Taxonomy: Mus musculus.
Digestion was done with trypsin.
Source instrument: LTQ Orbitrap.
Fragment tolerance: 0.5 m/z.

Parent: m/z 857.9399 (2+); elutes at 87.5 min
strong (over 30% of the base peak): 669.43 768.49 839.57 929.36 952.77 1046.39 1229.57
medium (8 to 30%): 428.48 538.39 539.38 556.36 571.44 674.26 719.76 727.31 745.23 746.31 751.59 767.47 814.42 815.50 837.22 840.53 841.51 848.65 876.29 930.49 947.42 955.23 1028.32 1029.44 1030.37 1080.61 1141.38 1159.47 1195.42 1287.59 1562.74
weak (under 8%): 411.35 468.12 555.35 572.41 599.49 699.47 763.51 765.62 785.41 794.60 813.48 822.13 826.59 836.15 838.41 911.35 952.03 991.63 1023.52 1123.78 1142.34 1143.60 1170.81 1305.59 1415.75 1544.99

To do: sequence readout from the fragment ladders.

Precursor (2+) at m/z 857.9399: neutral mass 1713.865 Da.

y series (read from the C-terminus; start 19.018, water plus a proton):
y ion 428.48: +409.46 = a stretch of undetermined residues
y ion 556.36: +127.88 = K/Q
y ion 669.43: +113.07 = L/I
y ion 768.49: +99.06 = V
y ion 839.57: +71.08 = A
y ion 952.77: +113.20 = L/I
y ion 1023.52: +70.75 = A
y ion 1080.61: +57.09 = G
From the final y ion to the full peptide (MH+): 634.26 = a stretch of undetermined residues

b-ion series, N-terminus onward, starting at 1.007 (a proton):
b ion 763.51: +762.50 = a stretch of undetermined residues
b ion 876.29: +112.78 = L/I
b ion 947.42: +71.13 = A
b ion 1046.39: +98.97 = V
b ion 1159.47: +113.08 = L/I
b ion 1287.59: +128.12 = K/Q
b ion 1415.75: +128.16 = K/Q
b ion 1562.74: +146.99 = F
Step from the last b ion to MH+ less water: 134.12 = a stretch of undetermined residues

Sequence with mass gaps: {634.26}GALAVL(K/Q)(K/Q)F{134.12}. Read L as L or I.

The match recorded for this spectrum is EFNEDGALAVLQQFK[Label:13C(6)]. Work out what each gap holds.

634.26 = EFNED (calculated 634.223)
134.12 = K[Label:13C(6)] (calculated 134.115)
Calculated mass 1713.867 Da; observed 1713.865 Da.

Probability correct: 99%
Peak assignments: y7 (839.57), y5 (669.43), y6 (768.49), b10 (1046.39), y8 (952.77), b9-H2O (929.36), y4 (556.36), y7 isotope (840.53), b11 (1159.47), b7-H2O (745.23), b12 (1287.59), b9 (947.42), y10 (1080.61), y3 (428.48), b8 (876.29), y13^2+ (719.76), y4-H2O (538.39), b6-H2O (674.26), b14 (1562.74), y6-NH3 (751.59), b7 (763.51), y9 (1023.52), b13 (1415.75)